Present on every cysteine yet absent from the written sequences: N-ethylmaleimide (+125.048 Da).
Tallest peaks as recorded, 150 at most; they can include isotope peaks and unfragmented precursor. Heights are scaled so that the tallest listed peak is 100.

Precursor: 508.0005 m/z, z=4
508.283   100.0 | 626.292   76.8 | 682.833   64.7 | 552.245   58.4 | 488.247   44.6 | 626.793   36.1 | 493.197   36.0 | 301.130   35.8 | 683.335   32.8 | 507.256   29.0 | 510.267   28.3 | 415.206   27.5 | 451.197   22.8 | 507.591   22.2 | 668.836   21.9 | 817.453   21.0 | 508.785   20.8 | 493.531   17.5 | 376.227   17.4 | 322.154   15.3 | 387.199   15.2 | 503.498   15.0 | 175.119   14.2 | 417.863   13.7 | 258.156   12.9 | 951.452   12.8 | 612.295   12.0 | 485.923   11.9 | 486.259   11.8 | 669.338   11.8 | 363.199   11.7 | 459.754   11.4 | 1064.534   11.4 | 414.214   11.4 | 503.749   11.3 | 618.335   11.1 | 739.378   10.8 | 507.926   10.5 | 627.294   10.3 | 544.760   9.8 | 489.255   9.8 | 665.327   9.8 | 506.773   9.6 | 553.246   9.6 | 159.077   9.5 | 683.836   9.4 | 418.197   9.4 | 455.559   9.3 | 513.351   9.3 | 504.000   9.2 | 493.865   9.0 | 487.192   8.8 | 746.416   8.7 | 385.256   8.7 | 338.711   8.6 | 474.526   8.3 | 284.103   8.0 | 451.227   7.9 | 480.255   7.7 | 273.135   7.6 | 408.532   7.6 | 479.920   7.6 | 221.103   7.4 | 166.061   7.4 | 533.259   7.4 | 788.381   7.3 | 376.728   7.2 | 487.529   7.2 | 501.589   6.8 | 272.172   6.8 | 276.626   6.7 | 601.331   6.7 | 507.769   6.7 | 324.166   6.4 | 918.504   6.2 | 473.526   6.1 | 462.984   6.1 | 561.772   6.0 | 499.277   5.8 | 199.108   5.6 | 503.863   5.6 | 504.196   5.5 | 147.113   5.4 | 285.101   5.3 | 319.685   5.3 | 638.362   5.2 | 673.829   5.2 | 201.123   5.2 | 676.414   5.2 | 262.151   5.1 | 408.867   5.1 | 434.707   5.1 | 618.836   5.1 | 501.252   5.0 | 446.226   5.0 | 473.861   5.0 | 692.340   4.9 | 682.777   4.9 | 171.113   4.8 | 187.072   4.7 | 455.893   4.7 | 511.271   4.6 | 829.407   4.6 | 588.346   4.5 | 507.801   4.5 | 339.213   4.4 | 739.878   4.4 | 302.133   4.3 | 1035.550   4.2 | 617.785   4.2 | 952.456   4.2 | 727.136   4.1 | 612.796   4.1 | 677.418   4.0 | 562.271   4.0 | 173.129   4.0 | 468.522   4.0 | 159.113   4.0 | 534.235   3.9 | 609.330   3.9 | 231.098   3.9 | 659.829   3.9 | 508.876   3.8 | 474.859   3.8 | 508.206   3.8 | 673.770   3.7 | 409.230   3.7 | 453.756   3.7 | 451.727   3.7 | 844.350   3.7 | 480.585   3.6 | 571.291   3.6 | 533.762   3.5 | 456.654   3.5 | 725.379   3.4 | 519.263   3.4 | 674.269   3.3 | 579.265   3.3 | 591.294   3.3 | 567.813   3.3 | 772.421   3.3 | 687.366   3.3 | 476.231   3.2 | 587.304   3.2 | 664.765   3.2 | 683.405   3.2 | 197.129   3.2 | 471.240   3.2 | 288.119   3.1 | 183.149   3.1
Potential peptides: {"YHLKEQEHGELLTEM(ox)R": 0.99}
Mods: oxidation on M15
Theoretical neutral mass: 2027.9735 Da
Mass error: -0.3 ppm
Bonds covered: 10 of 15
Residues whose order the peaks leave open: Y1-H2, K4-H8
What each peak is: y1 = 175.12, y2-CH4SO = 258.16, a2 = 273.14, y4 2+ = 276.63, b2 = 301.13, b2 isotope = 302.13, y2 = 322.15, y5-H2O 2+ = 324.17, y3-CH4SO = 387.20, b3 = 414.21, b10 3+ = 417.86, b10 3+ isotope = 418.20, y3 = 451.20, b11 3+ = 455.56, b11 3+ isotope = 455.89, y4-CH4SO = 488.25, y4-CH4SO isotope = 489.26, precursor-H2O 4+ = 503.50, precursor-NH3 4+ = 503.75, precursor-NH3 4+ isotope = 504.00, b8 2+ = 533.26, b8 2+ isotope = 533.76, y4-H2O = 534.24, y4 = 552.25, y4 isotope = 553.25, b9 2+ = 561.77, b9 2+ isotope = 562.27, y5-CH4SO = 601.33, b10 2+ = 626.29, b10 2+ isotope = 626.79, b10 2+ 2nd isotope = 627.29, y5 = 665.33, b11-H2O 2+ = 673.83, b11 2+ = 682.83, b11 2+ isotope = 683.34, b11 2+ 2nd isotope = 683.84, b12 2+ = 739.38, b12 2+ isotope = 739.88
Likely co-fragmented peptide: M(ox)HTVETEYKLPR, 3+, precursor 507.26. Ions: y2 = 272.17, b2 = 285.10, y3 = 385.26, y4 = 513.35, y5 = 676.41, b7 = 844.35, y8 = 1035.55

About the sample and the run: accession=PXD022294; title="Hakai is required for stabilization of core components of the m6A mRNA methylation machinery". The sample originates from Drosophila melanogaster. Sample details: strain: S2R+; material: cells; genotype: control knockdown (lacZ dsRNA). The protein sample was treated with trypsin for digestion. Acquisition: HCD on Q Exactive Plus.